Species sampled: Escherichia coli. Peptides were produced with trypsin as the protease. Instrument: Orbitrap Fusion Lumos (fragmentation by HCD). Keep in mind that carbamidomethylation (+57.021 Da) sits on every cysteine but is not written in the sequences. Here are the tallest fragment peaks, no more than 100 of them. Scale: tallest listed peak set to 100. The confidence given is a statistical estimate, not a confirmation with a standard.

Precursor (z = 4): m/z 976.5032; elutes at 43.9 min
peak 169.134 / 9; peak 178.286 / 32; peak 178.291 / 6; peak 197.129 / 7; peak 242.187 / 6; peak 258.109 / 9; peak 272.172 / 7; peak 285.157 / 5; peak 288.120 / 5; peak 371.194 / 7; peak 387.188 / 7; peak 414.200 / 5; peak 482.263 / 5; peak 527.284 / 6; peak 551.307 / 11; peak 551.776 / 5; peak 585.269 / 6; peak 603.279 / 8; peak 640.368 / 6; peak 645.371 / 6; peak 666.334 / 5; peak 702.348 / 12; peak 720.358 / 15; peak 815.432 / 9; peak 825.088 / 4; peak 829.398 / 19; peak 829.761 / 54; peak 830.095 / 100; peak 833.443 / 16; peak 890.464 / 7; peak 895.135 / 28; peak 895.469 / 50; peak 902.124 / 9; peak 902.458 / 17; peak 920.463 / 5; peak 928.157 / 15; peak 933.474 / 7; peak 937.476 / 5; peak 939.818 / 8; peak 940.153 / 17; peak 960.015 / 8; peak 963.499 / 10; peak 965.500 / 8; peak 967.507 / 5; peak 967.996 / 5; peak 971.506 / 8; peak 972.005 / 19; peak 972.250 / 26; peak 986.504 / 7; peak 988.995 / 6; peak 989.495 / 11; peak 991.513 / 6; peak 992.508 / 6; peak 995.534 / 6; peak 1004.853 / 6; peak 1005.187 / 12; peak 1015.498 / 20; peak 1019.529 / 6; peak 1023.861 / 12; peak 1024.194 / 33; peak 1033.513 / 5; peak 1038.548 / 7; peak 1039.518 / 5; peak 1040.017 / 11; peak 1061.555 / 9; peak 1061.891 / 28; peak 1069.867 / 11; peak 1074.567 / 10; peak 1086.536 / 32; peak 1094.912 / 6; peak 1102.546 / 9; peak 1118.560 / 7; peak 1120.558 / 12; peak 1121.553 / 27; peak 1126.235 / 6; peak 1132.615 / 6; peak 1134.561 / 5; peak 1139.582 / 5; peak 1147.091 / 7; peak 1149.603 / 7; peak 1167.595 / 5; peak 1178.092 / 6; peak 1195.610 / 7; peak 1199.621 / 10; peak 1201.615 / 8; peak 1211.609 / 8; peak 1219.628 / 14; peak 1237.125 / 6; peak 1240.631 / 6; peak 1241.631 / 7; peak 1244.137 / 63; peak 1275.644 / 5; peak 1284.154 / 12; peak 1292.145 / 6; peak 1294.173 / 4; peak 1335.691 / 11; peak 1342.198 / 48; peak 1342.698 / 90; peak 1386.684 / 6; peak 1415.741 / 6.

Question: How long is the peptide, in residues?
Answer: The peptide has 35 residues.

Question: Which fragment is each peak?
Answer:
m/z 1086.536: y10
m/z 972.250: p-NH3++++
m/z 1015.498: y9
m/z 829.398: y7
m/z 902.458: b24+++ M+1
m/z 940.153: b25+++ M+1
m/z 1284.154: b23++
m/z 1040.017: y18++ M+1
m/z 551.307: y5
m/z 989.495: y17++ M+1
m/z 963.499: b26+++
m/z 1199.621: y11
m/z 258.109: internal DAA
m/z 902.124: b24+++
m/z 939.818: b25+++
m/z 1211.609: b22-NH3++
m/z 1241.631: y21++
m/z 272.172: y2
m/z 371.194: internal QEL
m/z 992.508: b27+++
m/z 1292.145: y22++
m/z 1019.529: b10
m/z 988.995: y17++
m/z 1126.235: y30+++
m/z 527.284: b5
m/z 1132.615: b11
m/z 640.368: b6
m/z 1039.518: y18++
m/z 920.463: y16++
m/z 666.334: y6
m/z 1275.644: b23-NH3++
m/z 414.200: b4
m/z 937.476: y33++++
m/z 285.157: b3

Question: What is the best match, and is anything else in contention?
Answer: GVQELLGHANLSTTQIYTHLDFQHLASVYDAAHPR, 99%